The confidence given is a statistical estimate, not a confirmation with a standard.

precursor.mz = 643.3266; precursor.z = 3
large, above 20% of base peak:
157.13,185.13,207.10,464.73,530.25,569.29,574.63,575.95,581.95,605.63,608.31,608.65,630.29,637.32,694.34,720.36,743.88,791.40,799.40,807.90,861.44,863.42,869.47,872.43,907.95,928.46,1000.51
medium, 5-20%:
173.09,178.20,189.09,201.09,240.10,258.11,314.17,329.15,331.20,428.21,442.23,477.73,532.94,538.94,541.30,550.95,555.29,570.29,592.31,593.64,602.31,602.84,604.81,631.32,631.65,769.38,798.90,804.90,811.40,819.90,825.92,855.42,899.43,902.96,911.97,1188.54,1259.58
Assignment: LAEQVKAEMHAQRSAATS
Chance of being right: 99%
Chemical formula: C79H134N26O28S | Theoretical neutral mass: 1926.9582 Da | Mass error: -0.1 ppm | Backbone bonds with an ion: 15 of 17 | From protein: Anaerobic nitrite reductase GLB0 (GLB0, Q9M630) | Species: Physcomitrium patens | Neutral mass: 1926.958 Da | Order taken from the database: R13-A15
Peak annotations: 207.10 is y2 +TS | 592.31 is y6 | 720.36 is y7 +Q | 791.40 is y8 +A | 928.46 is y9 +H | 464.73 is y9^2 | 530.25 is y10^2 +M | 1188.54 is y11 +E | 1259.58 is y12 +A | 630.29 is y12^2 | 694.34 is y13^2 +K | 743.88 is y14^2 +V | 807.90 is y15^2 +Q | 538.94 is y15^3 | 872.43 is y16^2 +E | 581.95 is y16^3 | 907.95 is y17^2 +A | 605.63 is y17^3 | 185.13 is b2 +LA | 314.17 is b3 +E | 442.23 is b4 +Q | 541.30 is b5 +V | 869.47 is b8 +KAE | 1000.51 is b9 +M | 569.29 is b10^2 +H | 604.81 is b11^2 +A | 825.92 is b15^2 | 861.44 is b16^2 +A | 911.97 is b17^2 +T | 189.09 is y2-H2O | 798.90 is y15-H2O^2 | 799.40 is y15-NH3^2 | 863.42 is y16-H2O^2 | 899.43 is y17-NH3^2 | 902.96 is b17-H2O^2 | 157.13 is a2 | 637.32 is parent-H2O^3 | 173.09 is int. AT | 201.09 is int. AE | 240.10 is int. EQ-H2O | 258.11 is int. EQ | 329.15 is int. AEQ | 428.21 is int. AEQV

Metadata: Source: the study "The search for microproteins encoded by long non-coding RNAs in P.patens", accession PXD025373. The sample was sourced from Physcomitrium patens. Peptidomic mass spectrometry of the moss Physcomitrella patens was used to validate translation of small open reading frames predicted in long non-coding RNAs. Proteolytic digestion was not part of the sample preparation. Note that the data were acquired on Q Exactive HF with HCD fragmentation.